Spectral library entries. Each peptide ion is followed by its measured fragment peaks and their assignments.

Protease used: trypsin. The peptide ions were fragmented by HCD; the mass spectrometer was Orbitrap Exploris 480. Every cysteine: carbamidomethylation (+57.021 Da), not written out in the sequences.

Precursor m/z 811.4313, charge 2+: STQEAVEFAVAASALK
110.0703, 7
120.0797, 44 [Imm-F]
129.1011, 38 [y1-H2O]
130.0850, 6 [y1-NH3]
136.0745, 100
143.1168, 8
147.1116, 15 [y1]
159.0907, 13
171.0755, 9 [b2-H2O]
171.1113, 9
173.1269, 7
175.1181, 8
183.1478, 6
185.1629, 10
187.1058, 8
197.1264, 9
201.0855, 10
201.1208, 12
211.1429, 6
212.1004, 6
213.0841, 7
213.1576, 10
215.1375, 13
226.1169, 8
227.1007, 11
228.1320, 10
230.1120, 6
242.1478, 10
243.1306, 11
249.1224, 7
249.1576, 89
258.1068, 8
260.1945, 9 [y2]
265.1177, 10
277.1521, 41
299.1327, 6 [b3-H2O]
300.1536, 12
313.1849, 7
374.1690, 6
406.1979, 21
442.2664, 7
503.2079, 9
517.2214, 6 [b5]
527.7542, 8
552.2994, 6
560.3376, 8 [y6]
632.2454, 10
681.3745, 9
699.3978, 24
730.4548, 6
784.4910, 16
794.4815, 17
795.3058, 16
828.4092, 9
877.5069, 11 [y9]
957.4509, 6
988.5366, 6 [y10-H2O]
1006.5515, 21 [y10]
1054.5006, 56
1105.6158, 14 [y11]
1176.6550, 10 [y12]
1217.5714, 15
1305.6904, 9 [y13]
1346.6003, 20
Assignment confidence: 90%